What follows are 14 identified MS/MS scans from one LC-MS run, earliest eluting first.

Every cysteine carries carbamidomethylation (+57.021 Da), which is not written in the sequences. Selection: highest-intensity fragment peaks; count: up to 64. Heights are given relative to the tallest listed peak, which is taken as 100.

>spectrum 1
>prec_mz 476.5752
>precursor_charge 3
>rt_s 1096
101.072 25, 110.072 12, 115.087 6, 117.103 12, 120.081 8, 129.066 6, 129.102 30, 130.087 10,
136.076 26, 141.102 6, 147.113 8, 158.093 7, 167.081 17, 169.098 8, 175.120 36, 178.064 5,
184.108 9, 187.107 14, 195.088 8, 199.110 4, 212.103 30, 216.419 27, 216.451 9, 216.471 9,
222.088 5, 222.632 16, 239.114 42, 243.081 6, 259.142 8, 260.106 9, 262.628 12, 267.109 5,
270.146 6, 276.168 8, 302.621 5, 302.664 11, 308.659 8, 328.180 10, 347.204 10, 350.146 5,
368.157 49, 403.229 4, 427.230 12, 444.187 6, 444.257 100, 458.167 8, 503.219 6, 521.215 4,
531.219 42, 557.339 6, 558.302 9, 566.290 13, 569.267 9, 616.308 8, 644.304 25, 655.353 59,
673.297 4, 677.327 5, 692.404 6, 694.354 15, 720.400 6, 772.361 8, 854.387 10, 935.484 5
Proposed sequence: THEYLQPNPATR picked at isotope +1
ID confidence: 0.99
PTMs: none; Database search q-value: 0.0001
What each peak is: 101.072 [immonium Q], 110.072 [immonium H], 136.076 [immonium Y], 141.102 [int. PA-28], 158.093 [y1-17], 169.098 [int. PA], 175.120 [y1], 184.108 [int. PN-28], 212.103 [int. PN], 222.632 [y4(2+)], 239.114 [b2], 259.142 [y2-17], 267.109 [int. HE], 270.146 [int. PAT], 276.168 [y2], 328.180 [y6(2+)], 347.204 [y3], 350.146 [b3-18], 368.157 [b3], 427.230 [y4-17], 444.257 [y4], 531.219 [b4], 558.302 [y5], 616.308 [a5], 644.304 [b5], 655.353 [y6], 772.361 [b6]

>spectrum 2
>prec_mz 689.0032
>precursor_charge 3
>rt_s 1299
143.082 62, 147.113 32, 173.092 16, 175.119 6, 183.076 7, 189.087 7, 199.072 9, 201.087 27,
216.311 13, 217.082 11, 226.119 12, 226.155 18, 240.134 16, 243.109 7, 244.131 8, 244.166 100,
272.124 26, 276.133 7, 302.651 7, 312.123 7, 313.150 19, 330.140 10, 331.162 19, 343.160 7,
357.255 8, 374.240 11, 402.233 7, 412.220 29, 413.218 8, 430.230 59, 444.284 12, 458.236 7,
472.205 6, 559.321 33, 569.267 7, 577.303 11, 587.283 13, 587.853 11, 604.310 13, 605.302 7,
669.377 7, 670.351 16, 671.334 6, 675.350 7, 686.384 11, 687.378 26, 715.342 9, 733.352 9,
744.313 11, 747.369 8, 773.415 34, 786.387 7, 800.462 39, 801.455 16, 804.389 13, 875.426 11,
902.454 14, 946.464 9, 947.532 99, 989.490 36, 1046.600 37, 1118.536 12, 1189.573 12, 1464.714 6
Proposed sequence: AAEAEKFQAESESNQSLPK picked at isotope +1
ID confidence: 0.99
PTMs: none; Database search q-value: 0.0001
What each peak is: 143.082 [b2], 147.113 [y1], 226.155 [y2-18], 244.131 [a3], 244.166 [y2], 272.124 [b3], 330.140 [int. SNQ], 343.160 [b4], 444.284 [y4], 472.205 [b5], 686.384 [y6], 747.369 [b7], 773.415 [y7], 875.426 [b8], 902.454 [y8], 946.464 [b9], 989.490 [y9], 1118.536 [y10], 1189.573 [y11]

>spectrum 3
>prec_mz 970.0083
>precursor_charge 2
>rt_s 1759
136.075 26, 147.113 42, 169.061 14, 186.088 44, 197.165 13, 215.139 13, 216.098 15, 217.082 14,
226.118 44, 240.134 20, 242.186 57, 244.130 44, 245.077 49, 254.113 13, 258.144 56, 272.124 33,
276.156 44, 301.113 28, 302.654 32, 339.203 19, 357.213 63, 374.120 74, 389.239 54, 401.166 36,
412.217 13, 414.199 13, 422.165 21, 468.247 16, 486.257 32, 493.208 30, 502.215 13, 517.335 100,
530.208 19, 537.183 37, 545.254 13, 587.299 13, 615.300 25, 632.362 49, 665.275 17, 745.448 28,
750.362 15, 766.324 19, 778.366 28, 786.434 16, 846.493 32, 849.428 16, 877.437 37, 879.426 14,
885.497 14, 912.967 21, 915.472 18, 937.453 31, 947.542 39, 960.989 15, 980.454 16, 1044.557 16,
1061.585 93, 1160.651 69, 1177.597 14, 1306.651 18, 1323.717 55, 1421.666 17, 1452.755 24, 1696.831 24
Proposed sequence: LKDEEYVNTTLDKLEK picked at isotope +1
ID confidence: 0.99
PTMs: none; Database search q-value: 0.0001
What each peak is: 136.075 [immonium Y], 147.113 [y1], 215.139 [int. TL], 216.098 [int. NT], 217.082 [int. DE-28], 242.186 [b2], 244.130 [int. KD], 245.077 [int. DE], 258.144 [y2-18], 276.156 [y2], 339.203 [b3-18], 357.213 [b3], 374.120 [int. DEE], 389.239 [y3], 468.247 [b4-18], 486.257 [b4], 502.215 [int. KDEE], 517.335 [y4], 537.183 [int. DEEY], 615.300 [b5], 632.362 [y5], 745.448 [y6], 750.362 [a6], 778.366 [b6], 846.493 [y7], 877.437 [b7], 912.967 [y15(2+)], 947.542 [y8], 960.989 [precursor-17(2+)], 1044.557 [y9-17], 1061.585 [y9], 1160.651 [y10], 1306.651 [b11], 1323.717 [y11], 1452.755 [y12], 1696.831 [y14]

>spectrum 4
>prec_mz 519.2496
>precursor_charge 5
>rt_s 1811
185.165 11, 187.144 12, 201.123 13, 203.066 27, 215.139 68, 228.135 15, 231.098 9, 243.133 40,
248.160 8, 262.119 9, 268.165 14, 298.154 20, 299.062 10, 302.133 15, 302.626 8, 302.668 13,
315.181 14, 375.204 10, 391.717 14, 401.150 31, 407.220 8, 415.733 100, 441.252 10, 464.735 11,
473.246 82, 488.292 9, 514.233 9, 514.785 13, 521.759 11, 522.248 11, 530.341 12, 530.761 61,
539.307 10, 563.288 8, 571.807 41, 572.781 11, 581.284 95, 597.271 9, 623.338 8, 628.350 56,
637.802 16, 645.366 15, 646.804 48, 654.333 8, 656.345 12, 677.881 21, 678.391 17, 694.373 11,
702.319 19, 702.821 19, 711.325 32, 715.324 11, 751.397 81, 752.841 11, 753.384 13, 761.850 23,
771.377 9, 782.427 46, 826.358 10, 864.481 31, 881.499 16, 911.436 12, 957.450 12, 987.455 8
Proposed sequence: IEWKPGMDLTEMTDN[Deamidated]GREGQKR
ID confidence: 0.90
PTMs: deamidation on N15; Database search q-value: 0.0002
What each peak is: 215.139 [a2], 231.098 [int. TE], 243.133 [b2], 315.181 [int. WK], 401.150 [int. PGMD], 407.220 [y7-17(2+)], 415.733 [y7(2+)], 464.735 [y8-17(2+)], 473.246 [y8(2+)], 488.292 [y4], 514.233 [int. PGMDL], 521.759 [y9-18(2+)], 522.248 [y9-17(2+)], 530.761 [y9(2+)], 581.284 [y10(2+)], 637.802 [y11-18(2+)], 646.804 [y11(2+)], 702.319 [b18(3+)], 711.325 [y12(2+)], 752.841 [y13-18(2+)], 761.850 [y13(2+)], 957.450 [b8]

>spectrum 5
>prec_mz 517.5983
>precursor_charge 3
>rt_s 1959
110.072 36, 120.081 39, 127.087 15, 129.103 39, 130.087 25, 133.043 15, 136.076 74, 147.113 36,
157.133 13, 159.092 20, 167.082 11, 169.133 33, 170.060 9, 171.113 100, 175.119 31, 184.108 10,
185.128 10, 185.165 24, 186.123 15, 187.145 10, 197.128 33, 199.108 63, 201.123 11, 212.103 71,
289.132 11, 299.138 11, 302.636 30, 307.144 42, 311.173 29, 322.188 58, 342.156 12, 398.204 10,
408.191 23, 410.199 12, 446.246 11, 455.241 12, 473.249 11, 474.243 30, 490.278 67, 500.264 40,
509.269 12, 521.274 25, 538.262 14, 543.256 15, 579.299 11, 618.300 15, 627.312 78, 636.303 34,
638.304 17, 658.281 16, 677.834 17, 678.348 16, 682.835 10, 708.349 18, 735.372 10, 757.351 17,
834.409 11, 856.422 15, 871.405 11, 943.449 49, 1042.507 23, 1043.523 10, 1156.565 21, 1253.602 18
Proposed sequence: VPTPNVSVVDLTCK + a sodium ion in place of a proton (+21.982 Da) (site open)
ID confidence: 0.90
What each peak is: 129.103 [y1-18], 130.087 [y1-17], 133.043 [immonium C(cam)], 147.113 [y1], 169.133 [a2], 197.128 [b2], 289.132 [y2-18], 307.144 [y2], 311.173 [int. PNV], 398.204 [int. PNVS], 408.191 [y3], 410.199 [int. PTPN], 509.269 [b5], 521.274 [y4], 618.300 [y11-18(2+)], 627.312 [y11(2+)], 658.281 [y5], 677.834 [y12(2+)], 678.348 [b7-17], 757.351 [y6], 856.422 [y7], 943.449 [y8], 1042.507 [y9], 1156.565 [y10], 1253.602 [y11]

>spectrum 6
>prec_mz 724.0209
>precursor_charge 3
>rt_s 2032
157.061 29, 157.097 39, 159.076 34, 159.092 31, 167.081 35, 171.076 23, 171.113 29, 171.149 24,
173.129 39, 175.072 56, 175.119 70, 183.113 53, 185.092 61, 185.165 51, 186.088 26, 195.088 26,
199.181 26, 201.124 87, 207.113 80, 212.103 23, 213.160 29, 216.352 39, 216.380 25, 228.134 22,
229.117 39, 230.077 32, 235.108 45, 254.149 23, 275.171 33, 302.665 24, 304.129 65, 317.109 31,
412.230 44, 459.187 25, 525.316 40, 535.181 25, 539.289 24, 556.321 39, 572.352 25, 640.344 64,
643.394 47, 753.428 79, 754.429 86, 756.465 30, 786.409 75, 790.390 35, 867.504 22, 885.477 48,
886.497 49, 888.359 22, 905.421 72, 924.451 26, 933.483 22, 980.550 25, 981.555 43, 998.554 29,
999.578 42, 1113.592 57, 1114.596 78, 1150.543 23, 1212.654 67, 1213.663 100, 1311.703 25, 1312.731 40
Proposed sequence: SSFSSDNMVVDLVTESHGKK picked at isotope +3
ID confidence: 0.90
PTMs: none; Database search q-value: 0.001
What each peak is: 157.061 [b2-18], 175.072 [b2], 304.129 [b3-18], 317.109 [int. SDN], 539.289 [y5-17], 556.321 [y5], 786.409 [y7], 885.477 [y8], 980.550 [y9-18], 981.555 [y9-17], 998.554 [y9], 1113.592 [y10], 1114.596 [y10 isotope], 1212.654 [y11], 1213.663 [y11 isotope], 1311.703 [y12]

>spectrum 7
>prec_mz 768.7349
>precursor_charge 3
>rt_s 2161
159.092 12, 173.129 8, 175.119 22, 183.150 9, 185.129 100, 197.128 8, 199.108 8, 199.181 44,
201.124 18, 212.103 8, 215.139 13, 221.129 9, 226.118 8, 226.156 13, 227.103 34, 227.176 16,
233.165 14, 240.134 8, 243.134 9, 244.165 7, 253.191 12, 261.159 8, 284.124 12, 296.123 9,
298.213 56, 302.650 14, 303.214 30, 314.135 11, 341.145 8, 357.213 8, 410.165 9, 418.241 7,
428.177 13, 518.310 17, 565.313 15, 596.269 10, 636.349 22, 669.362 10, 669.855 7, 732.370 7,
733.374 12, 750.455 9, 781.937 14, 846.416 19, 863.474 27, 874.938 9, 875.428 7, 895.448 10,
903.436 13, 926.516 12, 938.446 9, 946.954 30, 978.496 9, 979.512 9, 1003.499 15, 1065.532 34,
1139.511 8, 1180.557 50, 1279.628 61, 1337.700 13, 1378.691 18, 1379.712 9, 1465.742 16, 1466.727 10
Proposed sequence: AIIISGGPESVVDSDNLAFDRK picked at isotope +1
ID confidence: 0.99
PTMs: none; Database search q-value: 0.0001
What each peak is: 173.129 [int. IS-28], 185.129 [b2], 199.108 [int. PE-28], 199.181 [int. II-28], 201.124 [int. IS], 212.103 [int. GGP], 227.103 [int. PE], 227.176 [int. II], 284.124 [int. GPE], 296.123 [int. PES-18], 298.213 [b3], 303.214 [y2], 314.135 [int. PES], 341.145 [int. GGPE], 418.241 [y3], 565.313 [y4], 636.349 [y5], 733.374 [y13(2+)], 846.416 [y15(2+)], 863.474 [y7], 903.436 [y17(2+)], 938.446 [y18-17(2+)], 946.954 [y18(2+)], 978.496 [y8], 1003.499 [y19(2+)], 1065.532 [y9], 1180.557 [y10], 1279.628 [y11], 1378.691 [y12], 1465.742 [y13]

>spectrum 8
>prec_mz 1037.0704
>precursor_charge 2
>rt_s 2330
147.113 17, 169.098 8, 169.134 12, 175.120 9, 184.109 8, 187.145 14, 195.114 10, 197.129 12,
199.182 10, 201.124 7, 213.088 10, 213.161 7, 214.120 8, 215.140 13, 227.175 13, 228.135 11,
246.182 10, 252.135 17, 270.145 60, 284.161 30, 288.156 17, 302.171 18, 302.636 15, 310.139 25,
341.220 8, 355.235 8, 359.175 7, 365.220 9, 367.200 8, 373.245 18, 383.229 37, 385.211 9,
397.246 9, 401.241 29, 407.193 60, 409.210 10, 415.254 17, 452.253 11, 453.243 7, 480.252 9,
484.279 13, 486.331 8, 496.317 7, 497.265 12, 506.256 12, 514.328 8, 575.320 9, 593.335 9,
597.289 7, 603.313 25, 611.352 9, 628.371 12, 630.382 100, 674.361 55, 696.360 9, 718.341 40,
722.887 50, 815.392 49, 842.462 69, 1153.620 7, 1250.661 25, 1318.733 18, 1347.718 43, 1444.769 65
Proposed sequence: VSTLINPPPDPVPDPSSLVK picked at isotope +1
ID confidence: 0.99
PTMs: none; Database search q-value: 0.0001
What each peak is: 147.113 [y1], 169.098 [b2-18], 169.134 [int. PV-28], 187.145 [int. TL-28], 195.114 [int. PP], 197.129 [int. PV], 199.182 [int. LI-28], 201.124 [int. SL], 213.088 [int. PD], 213.161 [int. LV], 215.140 [int. TL], 227.175 [int. LI], 228.135 [int. IN], 246.182 [y2], 270.145 [b3-18], 284.161 [int. STL-18], 288.156 [b3], 302.171 [int. STL], 310.139 [int. PPD], 341.220 [int. LIN], 373.245 [a4], 383.229 [b4-18], 385.211 [int. PSSL], 401.241 [b4], 407.193 [int. PPPD], 409.210 [int. PDPV], 415.254 [int. STLI], 484.279 [int. PSSLV], 486.331 [a5], 496.317 [b5-18], 514.328 [b5], 597.289 [int. PDPSSL], 603.313 [int. PPPDPV], 628.371 [b6], 630.382 [y6], 674.361 [y13(2+)], 722.887 [y14(2+)], 842.462 [y8], 1153.620 [y11], 1250.661 [y12], 1347.718 [y13], 1444.769 [y14]

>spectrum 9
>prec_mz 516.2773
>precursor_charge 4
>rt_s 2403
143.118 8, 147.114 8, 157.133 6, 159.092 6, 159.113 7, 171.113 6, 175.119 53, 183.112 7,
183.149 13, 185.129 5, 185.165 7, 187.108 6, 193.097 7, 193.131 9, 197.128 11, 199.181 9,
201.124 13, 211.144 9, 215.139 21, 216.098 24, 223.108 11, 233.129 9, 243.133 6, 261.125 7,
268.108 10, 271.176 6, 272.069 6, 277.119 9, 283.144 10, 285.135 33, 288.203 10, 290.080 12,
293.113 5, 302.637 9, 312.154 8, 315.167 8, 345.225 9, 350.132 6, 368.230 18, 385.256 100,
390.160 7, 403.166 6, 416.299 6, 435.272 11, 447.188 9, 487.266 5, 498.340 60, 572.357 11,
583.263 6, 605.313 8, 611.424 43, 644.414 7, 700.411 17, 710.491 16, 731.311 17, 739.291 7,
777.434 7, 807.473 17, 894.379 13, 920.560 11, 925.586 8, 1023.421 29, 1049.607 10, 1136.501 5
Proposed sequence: FHPYEGYEISQVIIPIR picked at isotope +1
ID confidence: 0.99
PTMs: none; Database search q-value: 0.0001
What each peak is: 175.119 [y1], 183.112 [int. IS-18], 183.149 [int. IP-28], 193.131 [y3(2+)], 201.124 [int. IS], 211.144 [int. IP], 215.139 [int. EI-28], 216.098 [int. SQ], 233.129 [int. PY-28], 243.133 [int. EI], 261.125 [int. PY], 271.176 [y2-17], 285.135 [b2], 288.203 [y2], 293.113 [int. YE], 315.167 [int. SQV], 350.132 [int. YEG], 368.230 [y3-17], 385.256 [y3], 447.188 [int. PYEG], 498.340 [y4], 611.424 [y5], 710.491 [y6], 731.311 [b6], 739.291 [int. PYEGYE], 894.379 [b7], 925.586 [y8], 1023.421 [b8], 1136.501 [b9]

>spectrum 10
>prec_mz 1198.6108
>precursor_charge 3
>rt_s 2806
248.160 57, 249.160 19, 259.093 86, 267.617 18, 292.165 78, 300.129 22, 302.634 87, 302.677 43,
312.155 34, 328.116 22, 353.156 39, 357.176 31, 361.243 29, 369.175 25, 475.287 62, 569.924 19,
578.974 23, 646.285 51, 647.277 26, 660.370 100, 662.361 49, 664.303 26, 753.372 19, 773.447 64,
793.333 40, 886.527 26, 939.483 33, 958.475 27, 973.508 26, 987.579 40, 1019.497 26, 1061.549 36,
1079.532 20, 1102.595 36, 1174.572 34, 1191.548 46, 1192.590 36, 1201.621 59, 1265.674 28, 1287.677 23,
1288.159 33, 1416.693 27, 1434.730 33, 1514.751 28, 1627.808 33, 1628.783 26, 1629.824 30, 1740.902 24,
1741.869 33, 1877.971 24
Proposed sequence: EEYKNELLGDPVISQHLNTFYDTLLGQNLTK picked at isotope +1
ID confidence: 0.98
PTMs: none; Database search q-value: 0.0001
What each peak is: 248.160 [y2], 259.093 [b2], 292.165 [int. YK], 300.129 [int. GQN], 312.155 [int. DPV], 353.156 [int. SQH], 357.176 [int. NEL], 361.243 [y3], 369.175 [int. GDPV], 475.287 [y4], 646.285 [b5-18], 647.277 [b5-17], 660.370 [y6], 662.361 [int. PVISQH], 664.303 [b5], 773.447 [y7], 793.333 [b6], 886.527 [y8], 939.483 [y16(2+)], 987.579 [y9], 1019.497 [b8], 1102.595 [y10], 1191.548 [b10], 1192.590 [precursor-17(3+)], 1201.621 [y21(2+)], 1265.674 [y11], 1287.677 [y23(2+)], 1627.808 [y14], 1740.902 [y15], 1877.971 [y16]

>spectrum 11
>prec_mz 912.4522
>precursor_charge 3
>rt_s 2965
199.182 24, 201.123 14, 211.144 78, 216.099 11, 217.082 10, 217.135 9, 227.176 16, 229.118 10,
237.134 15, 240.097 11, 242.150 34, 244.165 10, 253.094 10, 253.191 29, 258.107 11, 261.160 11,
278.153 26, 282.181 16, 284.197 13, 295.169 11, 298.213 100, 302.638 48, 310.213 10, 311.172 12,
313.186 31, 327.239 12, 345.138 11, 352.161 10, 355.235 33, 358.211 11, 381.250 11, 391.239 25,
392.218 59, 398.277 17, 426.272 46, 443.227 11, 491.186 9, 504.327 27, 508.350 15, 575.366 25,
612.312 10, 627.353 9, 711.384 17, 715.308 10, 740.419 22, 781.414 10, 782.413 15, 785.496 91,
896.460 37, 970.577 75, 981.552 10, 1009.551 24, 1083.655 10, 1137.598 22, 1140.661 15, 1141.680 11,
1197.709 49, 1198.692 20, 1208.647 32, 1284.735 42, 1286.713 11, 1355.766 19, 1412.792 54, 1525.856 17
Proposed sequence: FLVHDVAGGLQAWSEQIDNNFPIY picked at isotope +2
ID confidence: 0.85
PTMs: none; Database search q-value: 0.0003
What each peak is: 261.160 [b2], 295.169 [y2], 392.218 [y3], 612.312 [b5], 711.384 [b6], 782.413 [b7], 896.460 [b9], 981.552 [a10], 1009.551 [b10], 1137.598 [b11], 1208.647 [b12]

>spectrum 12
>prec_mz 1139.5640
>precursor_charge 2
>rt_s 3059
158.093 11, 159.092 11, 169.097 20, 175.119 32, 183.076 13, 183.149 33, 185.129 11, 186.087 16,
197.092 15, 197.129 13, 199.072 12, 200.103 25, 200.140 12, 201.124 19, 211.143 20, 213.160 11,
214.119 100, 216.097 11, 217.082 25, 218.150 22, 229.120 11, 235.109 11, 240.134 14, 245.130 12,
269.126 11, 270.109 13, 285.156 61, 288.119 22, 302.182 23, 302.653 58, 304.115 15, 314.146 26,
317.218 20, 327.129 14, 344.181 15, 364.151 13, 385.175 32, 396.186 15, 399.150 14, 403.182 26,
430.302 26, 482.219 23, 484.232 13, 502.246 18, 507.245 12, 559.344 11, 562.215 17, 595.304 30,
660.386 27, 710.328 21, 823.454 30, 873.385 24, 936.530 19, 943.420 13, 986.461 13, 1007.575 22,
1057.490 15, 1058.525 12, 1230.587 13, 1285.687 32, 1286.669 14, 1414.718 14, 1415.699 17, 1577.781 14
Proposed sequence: VNAQSEAYEFMALYTELVAK picked at isotope +1
ID confidence: 0.99
PTMs: none; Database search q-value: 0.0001
What each peak is: 197.092 [b2-17], 200.140 [y2-18], 201.124 [y2-17], 214.119 [b2], 218.150 [y2], 270.109 [int. SEA-18], 285.156 [b3], 288.119 [int. SEA], 314.146 [int. NAQ], 317.218 [y3], 344.181 [int. TEL], 364.151 [int. EAY], 396.186 [b4-17], 430.302 [y4], 507.245 [int. LYTE], 559.344 [y5], 660.386 [y6], 823.454 [y7], 936.530 [y8], 1007.575 [y9], 1285.687 [y11], 1414.718 [y12], 1577.781 [y13]

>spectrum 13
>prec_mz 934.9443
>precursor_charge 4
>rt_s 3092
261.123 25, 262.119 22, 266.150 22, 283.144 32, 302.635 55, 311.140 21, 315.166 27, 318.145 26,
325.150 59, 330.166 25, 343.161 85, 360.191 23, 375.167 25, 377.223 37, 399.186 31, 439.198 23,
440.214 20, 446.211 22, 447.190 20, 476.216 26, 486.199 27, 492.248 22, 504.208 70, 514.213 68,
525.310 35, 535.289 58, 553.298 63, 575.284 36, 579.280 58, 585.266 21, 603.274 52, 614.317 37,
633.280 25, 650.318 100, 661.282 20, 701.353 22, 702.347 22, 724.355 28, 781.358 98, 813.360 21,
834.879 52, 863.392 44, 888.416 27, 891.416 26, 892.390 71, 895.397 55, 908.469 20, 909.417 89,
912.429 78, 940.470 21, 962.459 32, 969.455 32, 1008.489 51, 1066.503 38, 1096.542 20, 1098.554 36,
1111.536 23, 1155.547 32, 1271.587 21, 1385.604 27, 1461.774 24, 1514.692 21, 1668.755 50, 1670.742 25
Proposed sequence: YFQNPYVGPYGEVPSGTPLPSVDDFVQMASDMVK picked at isotope +2
ID confidence: 0.99
PTMs: none; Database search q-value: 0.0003
What each peak is: 261.123 [int. PY], 283.144 [a2], 311.140 [b2], 318.145 [int. GPY], 343.161 [int. PSGT], 360.191 [y3-17], 375.167 [int. NPY], 377.223 [y3], 399.186 [int. PSVD], 439.198 [b3], 440.214 [int. PSGTP], 446.211 [y8-18(2+)], 447.190 [int. PYGE], 492.248 [y4], 514.213 [int. PSVDD], 553.298 [int. PSGTPL], 579.280 [y5], 633.280 [y6-17], 650.318 [y6], 661.282 [int. PSVDDF], 781.358 [y7], 813.360 [b6], 834.879 [y15(2+)], 891.416 [y16(2+)], 892.390 [y8-17], 895.397 [b7-17], 909.417 [y8], 912.429 [b7], 969.455 [b8], 1008.489 [y9], 1066.503 [b9], 1155.547 [y10], 1385.604 [y12], 1514.692 [b13], 1668.755 [y15]

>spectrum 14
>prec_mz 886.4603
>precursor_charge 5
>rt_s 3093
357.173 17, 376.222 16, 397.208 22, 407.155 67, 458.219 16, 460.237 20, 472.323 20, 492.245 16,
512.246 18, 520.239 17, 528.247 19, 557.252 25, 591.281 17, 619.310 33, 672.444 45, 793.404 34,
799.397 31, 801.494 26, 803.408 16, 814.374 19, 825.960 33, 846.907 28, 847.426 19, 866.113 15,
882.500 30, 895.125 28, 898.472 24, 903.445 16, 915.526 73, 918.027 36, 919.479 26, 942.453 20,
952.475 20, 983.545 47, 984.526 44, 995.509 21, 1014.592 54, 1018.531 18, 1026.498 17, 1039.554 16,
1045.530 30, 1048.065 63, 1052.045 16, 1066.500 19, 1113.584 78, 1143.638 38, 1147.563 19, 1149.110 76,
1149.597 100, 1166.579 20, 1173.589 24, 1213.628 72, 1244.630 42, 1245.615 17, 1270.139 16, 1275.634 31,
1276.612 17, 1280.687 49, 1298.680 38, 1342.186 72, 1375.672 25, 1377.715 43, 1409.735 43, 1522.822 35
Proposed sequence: IVYQDIAKPQTTEWASGLEAMEMALKIEHEVNESILALR picked at isotope +1
ID confidence: 0.98
PTMs: none; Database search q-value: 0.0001
What each peak is: 376.222 [b3], 407.155 [int. YQD], 472.323 [y4], 520.239 [int. YQDI], 619.310 [b5], 672.444 [y6], 801.494 [y7], 825.960 [y14(2+)], 866.113 [y23(3+)], 882.500 [y15(2+)], 895.125 [y24(3+)], 915.526 [y8], 918.027 [y16(2+)], 983.545 [y17(2+)], 1014.592 [y9], 1039.554 [y18-17(2+)], 1048.065 [y18(2+)], 1113.584 [y19(2+)], 1143.638 [y10], 1149.110 [y20(2+)], 1213.628 [y21(2+)], 1280.687 [y11], 1298.680 [y23(2+)], 1342.186 [y24(2+)], 1377.715 [y25(2+)], 1409.735 [y12], 1522.822 [y13]

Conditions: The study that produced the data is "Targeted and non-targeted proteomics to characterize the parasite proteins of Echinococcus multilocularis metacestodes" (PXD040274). In terms of species, the sample is from Echinococcus multilocularis. The sample: material: metacestode vesicle tissue; method: nanoLC C18, Q Exactive, data-dependent label-free. Proteolysis was carried out with trypsin. The experiment used HCD for fragmentation.